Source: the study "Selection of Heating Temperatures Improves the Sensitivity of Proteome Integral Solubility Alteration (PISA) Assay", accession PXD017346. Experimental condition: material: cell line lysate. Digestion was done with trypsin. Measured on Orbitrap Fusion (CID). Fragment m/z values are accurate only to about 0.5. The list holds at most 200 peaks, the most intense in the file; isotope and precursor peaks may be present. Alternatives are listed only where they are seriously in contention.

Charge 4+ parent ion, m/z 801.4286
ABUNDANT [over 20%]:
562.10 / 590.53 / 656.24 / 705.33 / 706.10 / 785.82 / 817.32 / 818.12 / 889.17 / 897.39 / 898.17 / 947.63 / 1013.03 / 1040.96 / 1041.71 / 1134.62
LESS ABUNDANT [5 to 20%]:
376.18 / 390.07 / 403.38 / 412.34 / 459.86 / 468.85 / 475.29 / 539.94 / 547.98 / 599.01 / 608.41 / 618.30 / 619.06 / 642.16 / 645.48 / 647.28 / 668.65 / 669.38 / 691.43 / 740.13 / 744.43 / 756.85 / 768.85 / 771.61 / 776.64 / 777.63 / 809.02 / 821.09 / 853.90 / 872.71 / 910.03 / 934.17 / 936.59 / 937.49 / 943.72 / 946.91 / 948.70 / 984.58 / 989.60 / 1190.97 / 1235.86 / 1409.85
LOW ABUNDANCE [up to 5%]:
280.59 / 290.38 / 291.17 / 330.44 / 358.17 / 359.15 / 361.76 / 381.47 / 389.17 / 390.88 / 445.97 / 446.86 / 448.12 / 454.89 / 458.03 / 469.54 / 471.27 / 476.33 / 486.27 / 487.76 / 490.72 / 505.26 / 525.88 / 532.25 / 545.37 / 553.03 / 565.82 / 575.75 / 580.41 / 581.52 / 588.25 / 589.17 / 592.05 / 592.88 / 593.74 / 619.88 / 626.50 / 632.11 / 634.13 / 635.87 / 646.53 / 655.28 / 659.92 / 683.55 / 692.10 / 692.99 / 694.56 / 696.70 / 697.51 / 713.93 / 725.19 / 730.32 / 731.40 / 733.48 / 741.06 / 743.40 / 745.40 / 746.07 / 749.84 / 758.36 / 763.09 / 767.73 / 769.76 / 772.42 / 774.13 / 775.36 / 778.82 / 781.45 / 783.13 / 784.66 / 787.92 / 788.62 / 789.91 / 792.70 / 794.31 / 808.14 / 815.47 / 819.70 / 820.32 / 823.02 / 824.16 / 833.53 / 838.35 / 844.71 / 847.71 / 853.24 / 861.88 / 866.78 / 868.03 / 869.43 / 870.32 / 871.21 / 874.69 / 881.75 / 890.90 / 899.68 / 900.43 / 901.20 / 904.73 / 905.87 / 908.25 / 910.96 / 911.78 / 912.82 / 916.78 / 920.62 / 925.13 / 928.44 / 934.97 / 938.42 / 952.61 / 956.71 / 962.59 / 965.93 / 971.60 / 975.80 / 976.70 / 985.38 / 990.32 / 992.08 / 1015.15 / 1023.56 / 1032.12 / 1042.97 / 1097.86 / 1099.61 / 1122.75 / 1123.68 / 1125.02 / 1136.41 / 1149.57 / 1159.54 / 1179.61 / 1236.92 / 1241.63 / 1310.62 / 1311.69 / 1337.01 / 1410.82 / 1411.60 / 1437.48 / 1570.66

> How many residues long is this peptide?
25 residues in total.

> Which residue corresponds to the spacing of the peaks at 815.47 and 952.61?
gap=137.14; residue=histidine (H); residue mass=137.06

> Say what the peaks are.
- 376.18: y1+
- 403.38: b5-H2O++
- 412.34: b5++
- 468.85: b6++
- 471.27: b2+
- 475.29: y2+
- 476.33: y2+ isotope
- 562.10: b7++
- 590.53: b8++
- 599.01: y15+++
- 608.41: b3+
- 618.30: y10++
- 645.48: y4+
- 646.53: y4+ isotope
- 656.24: b9++
- 669.38: y11++ or y17-H2O+++
- 705.33: b10++ or b4-NH3+
- 744.43: y5+
- 745.40: y5+ isotope
- 785.82: b11++
- 815.47: y6+
- 817.32: y14++
- 897.39: y15++
- 934.17: b14++
- 936.59: b6+
- 937.49: b6+ isotope
- 946.91: y16++
- 952.61: y7+
- 1040.96: y18++
- 1122.75: b7+
- 1179.61: b8+
- 1235.86: y10+
- 1236.92: y10+ isotope
- 1409.85: b10+
- 1410.82: b10+ isotope

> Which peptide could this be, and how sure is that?
[+229.1629]-QLHNTLWGMVC[+57.0215]PAETPEGHAVGLVK[+229.1629] [high]